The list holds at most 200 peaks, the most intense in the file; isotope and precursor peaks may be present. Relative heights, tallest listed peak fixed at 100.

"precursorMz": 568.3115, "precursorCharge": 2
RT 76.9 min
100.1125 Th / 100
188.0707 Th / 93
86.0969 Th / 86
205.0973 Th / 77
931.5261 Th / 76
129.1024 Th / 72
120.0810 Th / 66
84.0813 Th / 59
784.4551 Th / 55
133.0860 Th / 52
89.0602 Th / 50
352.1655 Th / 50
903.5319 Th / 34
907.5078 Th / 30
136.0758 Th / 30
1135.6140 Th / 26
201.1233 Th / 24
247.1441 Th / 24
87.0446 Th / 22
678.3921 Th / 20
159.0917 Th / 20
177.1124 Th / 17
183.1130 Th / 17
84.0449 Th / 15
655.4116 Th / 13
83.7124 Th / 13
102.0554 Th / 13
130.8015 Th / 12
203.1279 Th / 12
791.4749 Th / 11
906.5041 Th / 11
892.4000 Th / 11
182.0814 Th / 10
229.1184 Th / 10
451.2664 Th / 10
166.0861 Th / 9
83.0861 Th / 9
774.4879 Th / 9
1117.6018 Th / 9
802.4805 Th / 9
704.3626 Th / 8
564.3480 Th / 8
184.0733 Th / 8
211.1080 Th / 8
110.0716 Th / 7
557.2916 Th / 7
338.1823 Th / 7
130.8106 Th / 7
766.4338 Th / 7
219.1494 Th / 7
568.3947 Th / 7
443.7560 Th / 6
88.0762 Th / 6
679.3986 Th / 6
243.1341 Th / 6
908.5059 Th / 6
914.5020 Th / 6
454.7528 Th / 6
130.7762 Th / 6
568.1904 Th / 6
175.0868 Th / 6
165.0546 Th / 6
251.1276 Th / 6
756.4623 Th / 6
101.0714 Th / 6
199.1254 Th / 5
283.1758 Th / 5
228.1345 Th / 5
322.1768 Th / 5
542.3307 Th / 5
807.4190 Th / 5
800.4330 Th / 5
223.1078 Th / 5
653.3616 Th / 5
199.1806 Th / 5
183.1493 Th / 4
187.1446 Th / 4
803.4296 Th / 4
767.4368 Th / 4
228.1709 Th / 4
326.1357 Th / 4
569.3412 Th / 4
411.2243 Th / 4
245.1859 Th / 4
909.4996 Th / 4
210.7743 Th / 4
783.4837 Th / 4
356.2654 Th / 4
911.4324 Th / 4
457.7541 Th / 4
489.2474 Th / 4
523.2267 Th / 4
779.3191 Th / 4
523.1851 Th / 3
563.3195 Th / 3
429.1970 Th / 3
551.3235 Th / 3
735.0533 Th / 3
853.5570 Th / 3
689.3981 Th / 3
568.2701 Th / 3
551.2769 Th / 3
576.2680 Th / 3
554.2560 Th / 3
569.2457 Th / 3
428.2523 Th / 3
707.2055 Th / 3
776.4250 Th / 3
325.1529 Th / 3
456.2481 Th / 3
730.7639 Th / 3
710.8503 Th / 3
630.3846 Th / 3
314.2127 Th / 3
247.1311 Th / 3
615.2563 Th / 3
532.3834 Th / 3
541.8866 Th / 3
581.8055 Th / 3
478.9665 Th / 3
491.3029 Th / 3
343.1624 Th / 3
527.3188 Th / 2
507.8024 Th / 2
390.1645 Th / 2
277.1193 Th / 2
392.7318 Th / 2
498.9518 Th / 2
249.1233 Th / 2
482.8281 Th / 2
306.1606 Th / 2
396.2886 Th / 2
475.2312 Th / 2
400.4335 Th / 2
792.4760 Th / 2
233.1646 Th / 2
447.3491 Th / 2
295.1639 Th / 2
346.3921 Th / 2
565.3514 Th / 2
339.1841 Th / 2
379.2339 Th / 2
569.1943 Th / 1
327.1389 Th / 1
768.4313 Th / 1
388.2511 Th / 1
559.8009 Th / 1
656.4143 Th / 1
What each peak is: y1+ = 205.0973; y2+ = 352.1655; b2+ = 228.1709; b3+ = 356.2654; b5+ = 542.3307; b6+ = 655.4116; b7+ = 784.4551; b7++ = 392.7318; b8+ = 931.5261; b8-NH3+ = 914.5020; b8-NH3++ = 457.7541; a7+ = 756.4623; a8+ = 903.5319; p-NH3++ = 559.8009; p+ = 1135.6140; int(KDAL) = 428.2523; int(DALE) = 429.1970; Imm-E-H2O = 84.0449; Imm-K-NH3 = 84.0813; Imm-L/I = 86.0969; Imm-E = 102.0554; Imm-F = 120.0810; Imm-W = 159.0917; b6+ iso1 = 656.4143
Peptide candidates:
  KVKDALEFW [near certain]
Elemental formula: C55H82N12O14
Calculated monoisotopic mass: 1134.6073 Da
Backbone bonds with an ion: 6 of 8
From protein: Amino acid transporter heavy chain SLC3A2 (SLC3A2, P08195)
Species: Homo sapiens

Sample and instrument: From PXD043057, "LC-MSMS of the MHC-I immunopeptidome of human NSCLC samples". Organism of origin: Homo sapiens. The peptides were not produced by a protease digestion step. MS instrument: orbitrap.